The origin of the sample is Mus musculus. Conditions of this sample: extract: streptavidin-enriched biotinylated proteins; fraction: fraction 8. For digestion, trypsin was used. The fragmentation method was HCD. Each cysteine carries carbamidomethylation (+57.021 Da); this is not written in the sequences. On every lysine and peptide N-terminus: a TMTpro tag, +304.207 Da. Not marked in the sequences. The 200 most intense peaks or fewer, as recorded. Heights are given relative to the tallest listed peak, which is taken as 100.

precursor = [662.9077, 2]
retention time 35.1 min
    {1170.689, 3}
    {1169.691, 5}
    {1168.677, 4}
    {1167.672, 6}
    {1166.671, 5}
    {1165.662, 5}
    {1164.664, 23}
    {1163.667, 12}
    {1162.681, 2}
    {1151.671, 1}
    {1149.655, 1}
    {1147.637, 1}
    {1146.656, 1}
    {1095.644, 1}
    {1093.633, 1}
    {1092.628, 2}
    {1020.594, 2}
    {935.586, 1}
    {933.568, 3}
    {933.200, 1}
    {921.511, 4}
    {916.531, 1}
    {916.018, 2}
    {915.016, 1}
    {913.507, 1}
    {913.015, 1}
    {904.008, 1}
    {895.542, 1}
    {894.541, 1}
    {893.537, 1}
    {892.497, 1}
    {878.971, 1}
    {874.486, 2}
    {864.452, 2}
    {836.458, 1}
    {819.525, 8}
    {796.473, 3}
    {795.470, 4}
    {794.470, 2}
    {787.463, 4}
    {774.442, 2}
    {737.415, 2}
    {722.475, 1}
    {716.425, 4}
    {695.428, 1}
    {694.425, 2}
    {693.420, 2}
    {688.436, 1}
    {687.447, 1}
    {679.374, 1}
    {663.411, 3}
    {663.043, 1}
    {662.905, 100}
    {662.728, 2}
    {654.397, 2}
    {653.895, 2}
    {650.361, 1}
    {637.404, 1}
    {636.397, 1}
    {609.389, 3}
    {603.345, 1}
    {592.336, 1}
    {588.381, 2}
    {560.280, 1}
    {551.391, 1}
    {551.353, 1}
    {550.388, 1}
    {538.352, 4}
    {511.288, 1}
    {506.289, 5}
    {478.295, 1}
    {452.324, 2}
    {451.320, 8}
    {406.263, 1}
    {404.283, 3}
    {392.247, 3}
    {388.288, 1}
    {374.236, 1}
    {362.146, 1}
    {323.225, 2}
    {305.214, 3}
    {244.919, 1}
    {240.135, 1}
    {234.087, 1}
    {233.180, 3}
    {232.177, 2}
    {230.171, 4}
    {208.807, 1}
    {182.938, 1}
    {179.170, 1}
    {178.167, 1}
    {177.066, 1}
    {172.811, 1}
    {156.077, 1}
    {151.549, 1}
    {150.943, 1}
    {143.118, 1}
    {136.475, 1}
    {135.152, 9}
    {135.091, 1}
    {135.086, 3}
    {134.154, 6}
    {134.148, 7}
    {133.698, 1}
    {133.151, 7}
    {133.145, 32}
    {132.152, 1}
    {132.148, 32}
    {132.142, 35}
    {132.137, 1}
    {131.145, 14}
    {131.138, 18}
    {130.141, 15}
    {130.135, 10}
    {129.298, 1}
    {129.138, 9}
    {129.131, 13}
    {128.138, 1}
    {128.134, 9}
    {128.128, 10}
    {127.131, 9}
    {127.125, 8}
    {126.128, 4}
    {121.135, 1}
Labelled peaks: 451.320 -> y1 +K | 538.352 -> y2 +S | 609.389 -> y3 +A | 722.475 -> y4 +L | 819.525 -> y5 +P | 933.568 -> y6 +N | 392.247 -> b1 +S | 506.289 -> b2 +N | 603.345 -> b3 +P | 716.425 -> b4 +L | 787.463 -> b5 +A | 478.295 -> a2 | 688.436 -> a4 | 662.905 -> p^2 | 305.214 -> whole tag | 126.128 -> reporter ion | 127.125 -> reporter ion | 127.131 -> reporter ion | 128.128 -> reporter ion | 128.134 -> reporter ion | 128.138 -> reporter ion | 129.131 -> reporter ion | 129.138 -> reporter ion | 130.135 -> reporter ion | 130.141 -> reporter ion | 131.138 -> reporter ion | 131.145 -> reporter ion | 132.137 -> reporter ion | 132.142 -> reporter ion | 132.148 -> reporter ion | 132.152 -> reporter ion | 133.145 -> reporter ion | 133.151 -> reporter ion | 134.148 -> reporter ion | 134.154 -> reporter ion | 135.152 -> reporter ion | 452.324 -> y1 isotope | 663.411 -> p^2 isotope
Possible identities:
- SNPLASK, 0.99
Modified residues: only the fixed ones; Formula: C46[13C]14H103N11[15N]4O17; Calculated monoisotopic mass: 1323.8007 Da; Precursor error: +0.1 ppm; Matched intensity: 71%; Backbone bonds with an ion: 6 of 6; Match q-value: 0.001; Order not fixed by the main ion series: none